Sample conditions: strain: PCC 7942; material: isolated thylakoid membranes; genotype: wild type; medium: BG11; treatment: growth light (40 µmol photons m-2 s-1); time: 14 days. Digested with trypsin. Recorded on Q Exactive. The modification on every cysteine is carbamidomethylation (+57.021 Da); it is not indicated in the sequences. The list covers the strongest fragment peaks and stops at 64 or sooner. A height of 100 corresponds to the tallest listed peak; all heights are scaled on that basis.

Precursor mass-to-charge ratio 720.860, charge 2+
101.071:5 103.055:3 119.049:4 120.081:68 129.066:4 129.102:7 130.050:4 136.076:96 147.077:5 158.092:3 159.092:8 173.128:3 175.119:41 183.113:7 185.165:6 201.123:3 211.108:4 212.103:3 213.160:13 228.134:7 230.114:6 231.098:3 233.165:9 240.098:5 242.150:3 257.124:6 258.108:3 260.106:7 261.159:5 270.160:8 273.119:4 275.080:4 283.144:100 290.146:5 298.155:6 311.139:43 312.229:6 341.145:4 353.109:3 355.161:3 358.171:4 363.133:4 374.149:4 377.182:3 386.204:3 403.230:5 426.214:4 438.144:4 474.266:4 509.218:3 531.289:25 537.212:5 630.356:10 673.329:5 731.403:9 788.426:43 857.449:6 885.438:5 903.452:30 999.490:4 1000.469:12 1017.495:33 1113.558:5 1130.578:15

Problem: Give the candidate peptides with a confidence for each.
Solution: YFLNN[Deamidated]GTVGALDR
P(correct): 0.99

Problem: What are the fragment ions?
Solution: internal-GA-CO at 101.071 | imm(F) at 120.081 | internal-GA at 129.066 | imm(Y) at 136.076 | y1-NH3+ at 158.092 | internal-TV-CO at 173.128 | y1+ at 175.119 | internal-TV-H2O at 183.113 | internal-TV at 201.123 | internal-LN at 228.134 | internal-FL-CO at 233.165 | internal-GAL at 242.150 | internal-FL at 261.159 | y2-NH3+ at 273.119 | a2+ at 283.144 | y2+ at 290.146 | b2+ at 311.139 | y3-NH3+ at 386.204 | y3+ at 403.230 | y4+ at 474.266 | y5+ at 531.289 | y6+ at 630.356 | y7+ at 731.403 | y8+ at 788.426 | y9-H2O+ at 885.438 | y9+ at 903.452 | y10-H2O+ at 999.490 | y10-NH3+ at 1000.469 | y10+ at 1017.495 | y11-NH3+ at 1113.558 | y11+ at 1130.578

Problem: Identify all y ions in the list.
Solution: y1, y2, y3, y4, y5, y6, y7, y8, y9, y10 and y11.

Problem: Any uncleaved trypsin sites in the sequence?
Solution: Zero missed sites.

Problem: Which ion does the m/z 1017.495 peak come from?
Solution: The peak at m/z 1017.495 is the ion y10+, which here means the last 10 residues (NNGTVGALDR), charge 1+.

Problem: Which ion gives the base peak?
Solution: m/z 283.144, ion a2+, the first 2 residues (YF), charge 1+, minus CO.